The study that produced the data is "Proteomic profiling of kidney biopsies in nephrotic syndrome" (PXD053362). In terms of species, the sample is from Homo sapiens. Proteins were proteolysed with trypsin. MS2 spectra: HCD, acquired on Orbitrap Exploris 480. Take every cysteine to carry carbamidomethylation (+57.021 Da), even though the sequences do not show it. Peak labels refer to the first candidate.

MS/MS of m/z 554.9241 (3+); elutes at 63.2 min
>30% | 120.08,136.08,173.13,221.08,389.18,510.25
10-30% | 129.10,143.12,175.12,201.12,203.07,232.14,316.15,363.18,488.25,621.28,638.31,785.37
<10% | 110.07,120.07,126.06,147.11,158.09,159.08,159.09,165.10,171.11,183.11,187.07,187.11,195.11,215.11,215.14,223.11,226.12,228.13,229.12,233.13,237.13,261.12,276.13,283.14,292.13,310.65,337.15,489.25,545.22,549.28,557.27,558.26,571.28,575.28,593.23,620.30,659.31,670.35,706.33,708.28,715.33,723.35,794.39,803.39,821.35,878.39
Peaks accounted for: 175.12 (y1); 232.14 (y2); 363.18 (y3); 510.25 (y4); 638.31 (y5); 785.37 (y6); 171.11 (b2); 715.33 (b7); 878.39 (b8); 158.09 (y1-NH3); 215.11 (y2-NH3); 621.28 (y5-NH3); 143.12 (a2); 276.13 (internal FQ); 120.08 (imm(F)); 136.08 (imm(Y))
Best candidate: GIKDEDGYFQFMGR (confidence 99%)
PTMs: none; Mass error: -0.2 ppm; Cleavages seen: 8 of 13; Precursor neutral mass: 1661.750 Da